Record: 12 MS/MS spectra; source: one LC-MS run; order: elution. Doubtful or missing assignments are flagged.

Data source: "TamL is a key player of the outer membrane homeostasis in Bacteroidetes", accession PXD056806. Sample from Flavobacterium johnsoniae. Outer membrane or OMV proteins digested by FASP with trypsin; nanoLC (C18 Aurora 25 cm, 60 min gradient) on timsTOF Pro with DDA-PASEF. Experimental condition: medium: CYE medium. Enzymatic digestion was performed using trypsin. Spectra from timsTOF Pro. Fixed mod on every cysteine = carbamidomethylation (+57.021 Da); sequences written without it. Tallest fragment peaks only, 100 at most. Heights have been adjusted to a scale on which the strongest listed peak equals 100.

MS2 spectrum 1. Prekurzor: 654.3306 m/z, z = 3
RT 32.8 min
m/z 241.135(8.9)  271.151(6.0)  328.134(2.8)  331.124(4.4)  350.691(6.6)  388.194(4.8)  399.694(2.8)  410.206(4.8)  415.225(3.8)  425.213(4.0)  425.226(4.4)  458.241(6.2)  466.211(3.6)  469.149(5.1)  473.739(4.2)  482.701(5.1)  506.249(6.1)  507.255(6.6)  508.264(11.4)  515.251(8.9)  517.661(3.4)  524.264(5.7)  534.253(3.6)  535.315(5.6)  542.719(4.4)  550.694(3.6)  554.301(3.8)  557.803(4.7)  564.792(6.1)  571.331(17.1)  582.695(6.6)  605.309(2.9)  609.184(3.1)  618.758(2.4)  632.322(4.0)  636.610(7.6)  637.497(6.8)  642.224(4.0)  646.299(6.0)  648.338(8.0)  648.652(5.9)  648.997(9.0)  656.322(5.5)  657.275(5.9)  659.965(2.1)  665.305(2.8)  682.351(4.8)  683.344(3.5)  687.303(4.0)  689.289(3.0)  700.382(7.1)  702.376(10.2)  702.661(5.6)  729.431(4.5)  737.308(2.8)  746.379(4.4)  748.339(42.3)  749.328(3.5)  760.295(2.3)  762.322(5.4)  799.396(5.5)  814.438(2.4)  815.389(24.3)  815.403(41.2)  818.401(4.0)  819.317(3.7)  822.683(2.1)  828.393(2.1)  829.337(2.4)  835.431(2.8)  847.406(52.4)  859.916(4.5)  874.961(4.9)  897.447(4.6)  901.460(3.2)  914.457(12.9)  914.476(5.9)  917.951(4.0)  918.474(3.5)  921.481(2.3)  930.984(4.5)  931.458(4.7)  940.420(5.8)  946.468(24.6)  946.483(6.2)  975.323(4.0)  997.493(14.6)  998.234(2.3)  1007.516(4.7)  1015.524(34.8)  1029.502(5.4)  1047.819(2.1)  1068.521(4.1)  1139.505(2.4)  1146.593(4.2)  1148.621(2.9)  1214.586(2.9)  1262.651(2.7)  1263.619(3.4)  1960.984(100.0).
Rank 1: TNNRFDVVTVDENGRPK
Match probability: 90%
Mods: none
Precursor error: -3.2 ppm
Matched intensity: 57%
Cleavages seen: 7 of 16
What each peak is: 271.151: int NR, 350.691: y6 2+, 399.694: y7-NH3 2+, 425.226: int NGRP, 473.739: b8 2+, 508.264: y9 2+, 515.251: b9-H2O 2+, 524.264: b9 2+, 554.301: y5-NH3, 557.803: y10 2+, 564.792: b10-H2O 2+, 571.331: y5, 648.338: p-H2O 3+, 648.652: p-NH3 3+, 656.322: y12-NH3 2+, 683.344: y6-NH3, 700.382: y6, 748.339: b6, 815.403: y7, 847.406: b7, 897.447: y8-NH3, 914.476: y8, 921.481: y16-H2O 2+, 946.468: b8, 997.493: y9-H2O, 1015.524: y9, 1029.502: b9-H2O, 1146.593: b10, 1960.984: p

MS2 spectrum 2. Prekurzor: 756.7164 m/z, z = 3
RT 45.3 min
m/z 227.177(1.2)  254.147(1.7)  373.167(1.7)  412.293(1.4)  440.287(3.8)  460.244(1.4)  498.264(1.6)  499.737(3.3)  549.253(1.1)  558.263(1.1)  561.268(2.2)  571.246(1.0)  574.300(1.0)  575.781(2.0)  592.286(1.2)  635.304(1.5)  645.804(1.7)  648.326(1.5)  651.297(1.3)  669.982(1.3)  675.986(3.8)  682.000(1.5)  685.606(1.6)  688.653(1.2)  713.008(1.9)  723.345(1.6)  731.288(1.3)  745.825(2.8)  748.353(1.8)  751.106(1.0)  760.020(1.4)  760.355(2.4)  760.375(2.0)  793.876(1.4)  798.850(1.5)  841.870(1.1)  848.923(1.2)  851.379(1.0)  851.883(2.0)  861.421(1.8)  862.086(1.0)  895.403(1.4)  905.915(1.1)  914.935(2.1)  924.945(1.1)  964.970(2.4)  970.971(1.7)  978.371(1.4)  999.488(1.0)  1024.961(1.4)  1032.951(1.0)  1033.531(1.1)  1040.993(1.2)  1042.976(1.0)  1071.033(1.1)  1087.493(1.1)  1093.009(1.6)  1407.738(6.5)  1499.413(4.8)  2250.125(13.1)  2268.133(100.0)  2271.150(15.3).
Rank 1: LLNVKDNTTGVDHTWNGVER
Match probability: 90%
Mods: none
Precursor error: -0.9 ppm
Matched intensity: 56%
Cleavages seen: 8 of 19
What each peak is: 227.177: b2, 412.293: a4, 440.287: b4, 460.244: y4, 499.737: y8 2+, 574.300: y5, 635.304: y11 2+, 760.375: y6, 841.870: y15-H2O 2+, 861.421: y7, 905.915: y16-H2O 2+, 914.935: y16 2+, 924.945: b17-NH3 2+, 1407.738: b13, 2268.133: p

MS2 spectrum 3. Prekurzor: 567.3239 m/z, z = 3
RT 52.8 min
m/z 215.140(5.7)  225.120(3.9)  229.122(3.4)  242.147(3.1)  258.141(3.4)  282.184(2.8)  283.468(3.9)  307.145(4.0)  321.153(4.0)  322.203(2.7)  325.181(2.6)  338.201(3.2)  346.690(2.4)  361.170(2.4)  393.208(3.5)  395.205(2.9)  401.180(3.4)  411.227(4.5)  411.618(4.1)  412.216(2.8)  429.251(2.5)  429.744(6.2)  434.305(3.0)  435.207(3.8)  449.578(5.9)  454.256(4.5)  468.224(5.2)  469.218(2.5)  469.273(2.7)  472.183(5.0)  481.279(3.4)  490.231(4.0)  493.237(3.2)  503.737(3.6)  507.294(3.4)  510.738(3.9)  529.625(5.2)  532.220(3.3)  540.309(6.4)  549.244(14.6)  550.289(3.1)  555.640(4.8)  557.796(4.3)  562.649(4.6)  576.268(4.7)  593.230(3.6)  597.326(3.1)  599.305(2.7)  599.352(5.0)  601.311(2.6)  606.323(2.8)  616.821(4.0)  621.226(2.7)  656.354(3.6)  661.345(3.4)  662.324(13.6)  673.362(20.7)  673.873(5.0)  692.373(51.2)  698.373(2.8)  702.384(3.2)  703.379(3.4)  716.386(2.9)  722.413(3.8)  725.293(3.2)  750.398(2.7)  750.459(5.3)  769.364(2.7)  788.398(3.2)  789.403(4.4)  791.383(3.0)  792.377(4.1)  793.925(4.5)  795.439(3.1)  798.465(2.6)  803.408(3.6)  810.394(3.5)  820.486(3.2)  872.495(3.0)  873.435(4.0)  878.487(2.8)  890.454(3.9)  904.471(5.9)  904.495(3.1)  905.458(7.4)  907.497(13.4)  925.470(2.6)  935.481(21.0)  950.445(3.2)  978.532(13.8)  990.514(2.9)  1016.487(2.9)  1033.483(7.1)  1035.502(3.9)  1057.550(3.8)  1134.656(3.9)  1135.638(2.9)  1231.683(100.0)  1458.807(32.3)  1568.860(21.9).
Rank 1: LQLNPGVASKPLSGYR
Match probability: 99%
Mods: none
Precursor error: +4.8 ppm
Matched intensity: 48%
Cleavages seen: 8 of 15
What each peak is: 225.120: b2-NH3, 242.147: b2, 321.153: y2-NH3, 338.201: b3-NH3, 346.690: y6 2+, 395.205: y3, 412.216: int PGVAS, 454.256: y8 2+, 469.273: b4, 529.625: y15 3+, 540.309: int PGVASK, 606.323: b6-NH3, 673.362: y13 2+, 692.373: y6, 722.413: b7, 793.925: y15 2+, 907.497: y8, 978.532: y9, 1231.683: y12, 1458.807: y14, 1568.860: y15-H2O

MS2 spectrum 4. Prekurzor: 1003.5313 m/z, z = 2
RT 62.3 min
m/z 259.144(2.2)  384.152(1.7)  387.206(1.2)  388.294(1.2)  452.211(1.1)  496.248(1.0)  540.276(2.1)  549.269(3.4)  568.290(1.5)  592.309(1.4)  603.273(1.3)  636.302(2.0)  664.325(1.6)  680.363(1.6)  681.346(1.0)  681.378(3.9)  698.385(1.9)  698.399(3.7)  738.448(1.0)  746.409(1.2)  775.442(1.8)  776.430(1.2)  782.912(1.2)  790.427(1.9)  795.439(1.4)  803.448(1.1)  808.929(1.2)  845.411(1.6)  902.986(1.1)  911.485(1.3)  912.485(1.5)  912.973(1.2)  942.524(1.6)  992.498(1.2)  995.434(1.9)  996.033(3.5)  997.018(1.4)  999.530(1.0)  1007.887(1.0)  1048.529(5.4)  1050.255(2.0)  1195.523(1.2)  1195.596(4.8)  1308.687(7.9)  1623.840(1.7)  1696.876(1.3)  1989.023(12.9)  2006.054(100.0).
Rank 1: AIQASNILFGNSTADDLKK
Match probability: 90%
Mods: none
Precursor error: +0.0 ppm
Matched intensity: 63%
Cleavages seen: 7 of 18
What each peak is: 388.294: y3, 496.248: y9 2+, 680.363: b7-H2O, 681.346: b7-NH3, 698.385: b7, 790.427: y7, 911.485: y17 2+, 1048.529: y10, 1195.596: y11, 1308.687: y12, 2006.054: p

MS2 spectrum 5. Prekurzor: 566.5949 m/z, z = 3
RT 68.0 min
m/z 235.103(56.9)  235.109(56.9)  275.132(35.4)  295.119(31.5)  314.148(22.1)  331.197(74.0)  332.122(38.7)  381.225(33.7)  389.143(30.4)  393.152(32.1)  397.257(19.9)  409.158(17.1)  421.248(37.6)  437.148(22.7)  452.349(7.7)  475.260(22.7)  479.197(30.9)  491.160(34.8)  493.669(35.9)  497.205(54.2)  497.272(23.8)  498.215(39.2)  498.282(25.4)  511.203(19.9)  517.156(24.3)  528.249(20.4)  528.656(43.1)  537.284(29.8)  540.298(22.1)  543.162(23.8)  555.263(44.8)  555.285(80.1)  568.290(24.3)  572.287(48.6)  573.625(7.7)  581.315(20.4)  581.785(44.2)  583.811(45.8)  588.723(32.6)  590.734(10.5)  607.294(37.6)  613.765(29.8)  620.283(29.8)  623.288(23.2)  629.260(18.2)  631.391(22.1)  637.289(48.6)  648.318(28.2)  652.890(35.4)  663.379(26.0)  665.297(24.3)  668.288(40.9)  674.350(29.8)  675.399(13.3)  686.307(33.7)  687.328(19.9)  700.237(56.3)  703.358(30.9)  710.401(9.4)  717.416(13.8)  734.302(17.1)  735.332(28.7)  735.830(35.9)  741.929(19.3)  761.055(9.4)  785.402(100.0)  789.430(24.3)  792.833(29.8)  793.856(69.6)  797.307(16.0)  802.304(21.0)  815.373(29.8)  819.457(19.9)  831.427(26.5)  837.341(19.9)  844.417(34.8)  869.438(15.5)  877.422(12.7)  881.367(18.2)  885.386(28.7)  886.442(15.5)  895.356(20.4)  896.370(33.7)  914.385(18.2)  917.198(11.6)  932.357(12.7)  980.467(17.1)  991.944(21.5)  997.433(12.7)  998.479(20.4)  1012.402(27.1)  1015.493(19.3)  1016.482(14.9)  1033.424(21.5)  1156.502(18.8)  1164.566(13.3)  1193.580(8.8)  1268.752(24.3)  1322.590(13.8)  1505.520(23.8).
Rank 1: IDFCFETVMSHPSK
Match probability: 99%
Mods: only the fixed ones
Precursor error: +2.3 ppm
Matched intensity: 18%
Cleavages seen: 9 of 13
What each peak is: 331.197: y3, 537.284: y5-H2O, 555.285: y5, 581.785: y10 2+, 735.332: y12 2+, 735.830: y12 2+ isotope, 785.402: y7, 792.833: y13 2+, 886.442: y8, 895.356: b7-H2O, 998.479: y9-NH3, 1015.493: y9, 1322.590: y11

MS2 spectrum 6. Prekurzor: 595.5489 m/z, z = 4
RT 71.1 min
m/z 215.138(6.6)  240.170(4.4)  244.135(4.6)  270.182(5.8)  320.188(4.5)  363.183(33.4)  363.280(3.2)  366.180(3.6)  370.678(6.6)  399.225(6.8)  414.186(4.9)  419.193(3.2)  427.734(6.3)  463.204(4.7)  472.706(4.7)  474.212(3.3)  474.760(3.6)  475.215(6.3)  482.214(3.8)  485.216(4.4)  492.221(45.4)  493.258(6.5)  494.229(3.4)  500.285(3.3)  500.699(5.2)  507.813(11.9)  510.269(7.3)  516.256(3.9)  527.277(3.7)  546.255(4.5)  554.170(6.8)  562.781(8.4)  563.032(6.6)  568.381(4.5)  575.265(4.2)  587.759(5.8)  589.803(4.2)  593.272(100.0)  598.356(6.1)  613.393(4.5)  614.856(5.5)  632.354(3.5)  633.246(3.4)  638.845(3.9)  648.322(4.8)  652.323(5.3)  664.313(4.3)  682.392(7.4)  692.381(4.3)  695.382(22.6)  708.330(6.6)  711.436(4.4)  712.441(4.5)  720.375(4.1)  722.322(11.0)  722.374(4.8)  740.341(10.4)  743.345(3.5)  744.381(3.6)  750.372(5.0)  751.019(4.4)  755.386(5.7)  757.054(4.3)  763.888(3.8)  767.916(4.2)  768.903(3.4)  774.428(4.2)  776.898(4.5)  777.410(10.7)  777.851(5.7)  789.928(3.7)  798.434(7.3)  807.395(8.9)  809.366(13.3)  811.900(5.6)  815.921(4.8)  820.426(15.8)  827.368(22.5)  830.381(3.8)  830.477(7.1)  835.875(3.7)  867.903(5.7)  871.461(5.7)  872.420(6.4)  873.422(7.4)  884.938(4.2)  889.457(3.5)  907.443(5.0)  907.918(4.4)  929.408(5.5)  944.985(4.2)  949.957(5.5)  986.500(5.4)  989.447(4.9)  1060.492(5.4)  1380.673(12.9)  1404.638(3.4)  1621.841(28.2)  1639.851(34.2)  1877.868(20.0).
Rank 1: IKIEGAVFRPDYYSFTEGMR
Match probability: 90%
Mods: none
Precursor error: -2.7 ppm
Matched intensity: 51%
Cleavages seen: 8 of 19
What each peak is: 363.183: y3, 370.678: y6 2+, 414.186: y7 2+, 474.212: y4-H2O, 492.221: y4, 507.813: b9 2+, 516.256: int FRPD, 575.265: y5-H2O, 593.272: y5, 695.382: b12 2+, 711.436: b7, 722.322: y6-H2O, 740.341: y6, 767.916: b13-H2O 2+, 776.898: b13 2+, 809.366: y7-H2O, 811.900: b14-NH3 2+, 820.426: b14 2+, 827.368: y7, 1060.492: y18-H2O 2+, 1621.841: b14-H2O, 1639.851: b14, 1877.868: y16-H2O

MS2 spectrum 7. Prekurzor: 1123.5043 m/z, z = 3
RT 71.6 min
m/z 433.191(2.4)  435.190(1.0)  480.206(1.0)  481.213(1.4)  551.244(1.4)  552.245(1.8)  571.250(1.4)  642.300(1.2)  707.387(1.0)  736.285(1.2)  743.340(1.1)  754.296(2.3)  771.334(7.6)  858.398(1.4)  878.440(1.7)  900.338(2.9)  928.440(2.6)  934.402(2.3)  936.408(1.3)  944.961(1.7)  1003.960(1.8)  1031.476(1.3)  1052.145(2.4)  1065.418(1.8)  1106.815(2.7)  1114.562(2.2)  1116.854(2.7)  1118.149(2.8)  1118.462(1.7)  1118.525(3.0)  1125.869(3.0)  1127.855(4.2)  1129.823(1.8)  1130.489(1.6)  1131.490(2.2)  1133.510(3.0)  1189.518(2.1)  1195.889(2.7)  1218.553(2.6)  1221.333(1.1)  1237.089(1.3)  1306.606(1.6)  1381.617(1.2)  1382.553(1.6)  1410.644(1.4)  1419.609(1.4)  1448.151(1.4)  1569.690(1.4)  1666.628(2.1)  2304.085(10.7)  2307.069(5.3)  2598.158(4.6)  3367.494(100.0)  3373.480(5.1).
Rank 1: TNYTAGYYMPAESTDFNAVEQHGFANIDNK
Match probability: 60%
What each peak is: 480.206: b4, 551.244: b5, 743.340: a7, 754.296: b7-NH3, 771.334: b7, 878.440: y8, 934.402: b8, 1003.960: y18 2+, 1065.418: b9, 2304.085: y21, 2598.158: y23

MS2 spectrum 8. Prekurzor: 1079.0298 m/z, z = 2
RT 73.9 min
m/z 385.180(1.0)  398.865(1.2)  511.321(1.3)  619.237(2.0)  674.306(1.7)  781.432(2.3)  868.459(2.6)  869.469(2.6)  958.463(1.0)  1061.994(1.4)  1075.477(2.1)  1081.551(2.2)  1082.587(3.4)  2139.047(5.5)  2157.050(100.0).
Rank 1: IEDVDTCEITISQLLHDR
Match probability: 60%
What each peak is: 781.432: y6, 868.459: y7, 869.469: y7 isotope, 1075.477: b9, 1082.587: y9, 2157.050: p

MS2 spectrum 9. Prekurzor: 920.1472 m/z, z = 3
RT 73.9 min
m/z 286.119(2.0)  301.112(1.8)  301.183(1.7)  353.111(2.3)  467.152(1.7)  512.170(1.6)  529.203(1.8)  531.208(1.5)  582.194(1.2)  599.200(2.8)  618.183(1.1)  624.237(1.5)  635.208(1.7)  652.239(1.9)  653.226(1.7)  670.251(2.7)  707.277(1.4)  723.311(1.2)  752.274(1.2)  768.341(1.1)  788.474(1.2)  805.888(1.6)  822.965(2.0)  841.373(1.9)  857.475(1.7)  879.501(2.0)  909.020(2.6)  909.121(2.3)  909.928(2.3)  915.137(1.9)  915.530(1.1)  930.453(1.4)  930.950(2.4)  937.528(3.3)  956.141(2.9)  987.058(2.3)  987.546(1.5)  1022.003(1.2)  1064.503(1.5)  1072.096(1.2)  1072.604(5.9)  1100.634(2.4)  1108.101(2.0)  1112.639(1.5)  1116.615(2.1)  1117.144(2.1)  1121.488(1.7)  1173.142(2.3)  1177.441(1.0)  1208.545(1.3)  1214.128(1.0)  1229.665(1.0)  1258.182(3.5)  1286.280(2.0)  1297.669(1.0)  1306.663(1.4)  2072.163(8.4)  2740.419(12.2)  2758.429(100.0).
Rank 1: QDGNNSAVTGGIGTEKLTDISNIINVK
Match probability: 90%
Mods: none
Precursor error: +1.9 ppm
Matched intensity: 61%
Cleavages seen: 10 of 26
What each peak is: 301.112: b3, 512.170: b5-NH3, 529.203: b5, 599.200: b6-NH3, 670.251: b7-NH3, 768.341: b8-H2O, 822.965: y15 2+, 879.501: y16 2+, 987.058: y19 2+, 1072.096: y21 2+, 1116.615: y10, 1229.665: y24 2+, 1258.182: y25 2+, 1297.669: b26-H2O 2+, 1306.663: b26 2+, 2072.163: y20, 2758.429: p

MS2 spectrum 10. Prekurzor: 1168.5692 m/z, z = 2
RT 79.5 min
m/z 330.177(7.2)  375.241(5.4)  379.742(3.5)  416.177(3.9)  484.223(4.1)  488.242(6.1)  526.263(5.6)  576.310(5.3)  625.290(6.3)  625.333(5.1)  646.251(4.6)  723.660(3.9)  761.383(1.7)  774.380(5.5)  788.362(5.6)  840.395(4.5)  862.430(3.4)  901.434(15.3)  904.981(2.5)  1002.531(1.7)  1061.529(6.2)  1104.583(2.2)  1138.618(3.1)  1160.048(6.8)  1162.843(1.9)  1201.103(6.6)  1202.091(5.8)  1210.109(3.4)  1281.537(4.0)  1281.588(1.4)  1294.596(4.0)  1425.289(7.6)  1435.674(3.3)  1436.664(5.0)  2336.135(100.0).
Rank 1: YAIGGYYIPNYTSFTSYLSR
Match probability: 90%
Mods: none
Precursor error: +3.3 ppm
Matched intensity: 61%
Cleavages seen: 6 of 19
What each peak is: 330.177: b3-H2O, 375.241: y3, 625.290: b6, 625.333: y5, 788.362: b7, 901.434: b8, 1061.529: y9, 1160.048: p-NH3 2+, 1435.674: y12, 2336.135: p

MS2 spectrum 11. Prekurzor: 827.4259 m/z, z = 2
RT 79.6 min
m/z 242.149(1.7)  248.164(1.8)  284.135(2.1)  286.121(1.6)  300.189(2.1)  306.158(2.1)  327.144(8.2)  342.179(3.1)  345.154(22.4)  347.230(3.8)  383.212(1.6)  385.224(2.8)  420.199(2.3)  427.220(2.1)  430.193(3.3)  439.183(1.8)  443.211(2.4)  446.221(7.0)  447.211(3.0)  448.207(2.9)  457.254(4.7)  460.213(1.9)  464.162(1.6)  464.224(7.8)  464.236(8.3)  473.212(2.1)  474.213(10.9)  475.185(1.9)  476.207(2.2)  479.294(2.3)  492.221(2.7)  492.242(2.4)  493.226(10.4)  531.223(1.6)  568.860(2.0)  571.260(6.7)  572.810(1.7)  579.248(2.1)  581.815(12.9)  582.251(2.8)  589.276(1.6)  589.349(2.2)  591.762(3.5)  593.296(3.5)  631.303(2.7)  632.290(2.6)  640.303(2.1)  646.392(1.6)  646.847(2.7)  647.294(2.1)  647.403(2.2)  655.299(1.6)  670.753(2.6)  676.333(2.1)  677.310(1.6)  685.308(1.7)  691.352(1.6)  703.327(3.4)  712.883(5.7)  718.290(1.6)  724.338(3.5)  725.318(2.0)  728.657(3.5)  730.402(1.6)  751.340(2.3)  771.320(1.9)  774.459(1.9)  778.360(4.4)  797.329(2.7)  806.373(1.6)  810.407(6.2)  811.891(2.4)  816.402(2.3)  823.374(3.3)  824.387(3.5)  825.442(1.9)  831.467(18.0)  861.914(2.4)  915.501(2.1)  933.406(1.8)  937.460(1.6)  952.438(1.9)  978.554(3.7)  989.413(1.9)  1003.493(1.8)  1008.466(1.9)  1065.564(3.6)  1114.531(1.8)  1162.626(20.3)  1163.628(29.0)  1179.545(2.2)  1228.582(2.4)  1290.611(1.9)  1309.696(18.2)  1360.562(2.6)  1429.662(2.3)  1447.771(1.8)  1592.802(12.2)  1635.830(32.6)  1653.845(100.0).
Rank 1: WGTFPSFGAGWIVTK
Match probability: 99%
Mods: none
Precursor error: +1.3 ppm
Matched intensity: 52%
Cleavages seen: 9 of 14
What each peak is: 248.164: y2, 327.144: b3-H2O, 345.154: b3, 347.230: y3, 474.213: b4-H2O, 492.221: b4, 571.260: b5-H2O, 572.810: y11-H2O 2+, 581.815: y11 2+, 589.276: b5, 646.392: y5, 646.847: y12-NH3 2+, 774.459: y7, 823.374: b7, 831.467: y8, 978.554: y9, 1008.466: b10, 1065.564: y10, 1162.626: y11, 1163.628: y11 isotope, 1309.696: y12, 1653.845: p

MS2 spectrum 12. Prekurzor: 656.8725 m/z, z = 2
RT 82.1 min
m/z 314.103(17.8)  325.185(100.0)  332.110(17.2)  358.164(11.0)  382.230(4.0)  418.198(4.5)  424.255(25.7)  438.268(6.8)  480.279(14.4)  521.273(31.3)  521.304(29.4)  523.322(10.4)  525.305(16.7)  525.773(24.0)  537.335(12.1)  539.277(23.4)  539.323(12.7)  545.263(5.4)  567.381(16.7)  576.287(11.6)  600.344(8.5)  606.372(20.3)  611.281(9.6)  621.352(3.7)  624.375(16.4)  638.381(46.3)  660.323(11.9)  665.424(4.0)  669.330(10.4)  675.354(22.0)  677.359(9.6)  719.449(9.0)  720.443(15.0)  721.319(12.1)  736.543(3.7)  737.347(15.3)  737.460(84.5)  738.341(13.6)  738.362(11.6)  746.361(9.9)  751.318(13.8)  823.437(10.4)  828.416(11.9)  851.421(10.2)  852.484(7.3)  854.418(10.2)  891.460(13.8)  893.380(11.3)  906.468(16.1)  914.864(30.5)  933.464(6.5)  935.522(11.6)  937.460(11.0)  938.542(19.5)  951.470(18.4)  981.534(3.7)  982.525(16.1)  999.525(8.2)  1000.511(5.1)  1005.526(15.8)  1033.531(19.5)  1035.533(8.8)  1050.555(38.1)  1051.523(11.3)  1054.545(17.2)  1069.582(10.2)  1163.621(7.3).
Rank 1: VTLPNLVDESLL
Match probability: 99%
Mods: none
Precursor error: +1.4 ppm
Matched intensity: 41%
Cleavages seen: 6 of 11
What each peak is: 325.185: int LPN, 332.110: int DES, 424.255: int PNLV, 438.268: int LPNL, 525.305: b5, 576.287: y5, 621.352: b6-NH3, 638.381: b6, 675.354: y6, 719.449: b7-H2O, 720.443: b7-NH3, 737.460: b7, 852.484: b8, 981.534: b9, 982.525: y9-NH3, 999.525: y9, 1050.555: b10-H2O, 1051.523: b10-NH3, 1163.621: b11-H2O